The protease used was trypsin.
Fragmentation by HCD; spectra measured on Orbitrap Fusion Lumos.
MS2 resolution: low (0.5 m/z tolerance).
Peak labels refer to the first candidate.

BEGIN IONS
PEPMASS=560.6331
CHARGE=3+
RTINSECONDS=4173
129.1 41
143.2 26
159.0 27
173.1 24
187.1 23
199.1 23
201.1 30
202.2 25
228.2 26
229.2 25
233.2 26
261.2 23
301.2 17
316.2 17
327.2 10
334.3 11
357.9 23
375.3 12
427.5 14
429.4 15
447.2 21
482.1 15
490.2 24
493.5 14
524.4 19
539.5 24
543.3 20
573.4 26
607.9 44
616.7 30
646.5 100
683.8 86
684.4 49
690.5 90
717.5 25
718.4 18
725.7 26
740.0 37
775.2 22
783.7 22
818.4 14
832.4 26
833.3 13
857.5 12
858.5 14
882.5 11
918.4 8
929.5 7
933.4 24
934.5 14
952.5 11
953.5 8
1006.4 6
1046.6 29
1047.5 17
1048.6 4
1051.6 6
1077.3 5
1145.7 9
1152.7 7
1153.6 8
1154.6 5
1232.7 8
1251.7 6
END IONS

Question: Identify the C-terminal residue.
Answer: Lysine, written K.

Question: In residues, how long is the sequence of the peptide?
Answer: 15 residues in total.

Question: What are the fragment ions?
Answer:
- y4, 447.2
- y7 +EEI, 818.4
- y8 +D, 933.4
- y9 +L, 1046.6
- y10 +V, 1145.7
- y10^2+, 573.4
- y11 +S, 1232.7
- y11^2+, 616.7
- y12^2+ +F, 690.5
- y13^2+ +V, 740.0
- y14^2+ +S, 783.7
- b3 +NSV, 301.2
- y1-H2O, 129.1
- y2-NH3, 201.1
- y4-H2O, 429.4
- y5-NH3, 543.3
- y8 isotope, 934.5
- y9 isotope, 1047.5

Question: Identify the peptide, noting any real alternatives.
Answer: {"NSVFSVLDEEITKAK": "99%"}

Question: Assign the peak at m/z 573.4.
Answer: m/z: 573.4 | Ion: y10^2+ | Description: the last 10 residues (VLDEEITKAK), charge 2+

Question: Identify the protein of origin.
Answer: Microtubule-actin cross-linking factor 1, isoforms 1/2/3/4 (Macf1, Q9QXZ0), residues 1211 to 1225.